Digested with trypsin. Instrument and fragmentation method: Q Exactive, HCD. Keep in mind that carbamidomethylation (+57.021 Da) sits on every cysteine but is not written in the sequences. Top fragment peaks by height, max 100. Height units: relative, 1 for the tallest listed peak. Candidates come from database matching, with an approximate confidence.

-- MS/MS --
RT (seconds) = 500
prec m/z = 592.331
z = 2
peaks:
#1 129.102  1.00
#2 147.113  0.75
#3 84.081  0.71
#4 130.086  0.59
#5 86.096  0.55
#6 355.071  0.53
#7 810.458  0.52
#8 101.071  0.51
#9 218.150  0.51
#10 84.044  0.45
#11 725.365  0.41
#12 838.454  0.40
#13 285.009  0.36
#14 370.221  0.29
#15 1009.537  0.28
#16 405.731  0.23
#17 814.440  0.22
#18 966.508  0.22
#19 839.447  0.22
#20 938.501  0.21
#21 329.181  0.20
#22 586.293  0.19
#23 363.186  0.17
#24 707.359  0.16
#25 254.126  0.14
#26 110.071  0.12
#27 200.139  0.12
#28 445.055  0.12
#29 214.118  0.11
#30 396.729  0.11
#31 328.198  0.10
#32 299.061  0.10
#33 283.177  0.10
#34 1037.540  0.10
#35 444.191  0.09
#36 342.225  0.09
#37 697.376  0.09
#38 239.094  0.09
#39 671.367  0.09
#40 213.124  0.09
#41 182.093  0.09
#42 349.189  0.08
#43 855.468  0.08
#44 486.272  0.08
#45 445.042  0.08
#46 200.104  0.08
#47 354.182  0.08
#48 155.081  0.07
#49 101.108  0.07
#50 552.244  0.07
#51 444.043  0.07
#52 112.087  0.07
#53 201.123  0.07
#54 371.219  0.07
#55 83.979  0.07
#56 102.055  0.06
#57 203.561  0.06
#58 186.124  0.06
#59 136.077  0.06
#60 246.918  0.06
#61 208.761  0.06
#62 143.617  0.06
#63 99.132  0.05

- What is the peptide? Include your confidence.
  VNRPGGGSLQAK
Certainty: 0.99
Lower-ranked matches: -

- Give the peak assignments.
  84.044: immonium Q-NH3
84.081: immonium K-NH3
86.096: immonium L/I
101.071: immonium Q
101.108: immonium K
112.087: immonium R-NH3
129.102: y1-H2O
130.086: y1-NH3
147.113: y1
186.124: a2
200.139: y2-H2O
201.123: y2-NH3
214.118: b2
218.150: y2
328.198: y3-H2O
329.181: y3-NH3
342.225: a3
354.182: b8-H2O²⁺
363.186: b8²⁺
370.221: b3
697.376: a8
707.359: b8-H2O
725.365: b8
810.458: a9
814.440: y9
838.454: b9
966.508: b10
1037.540: b11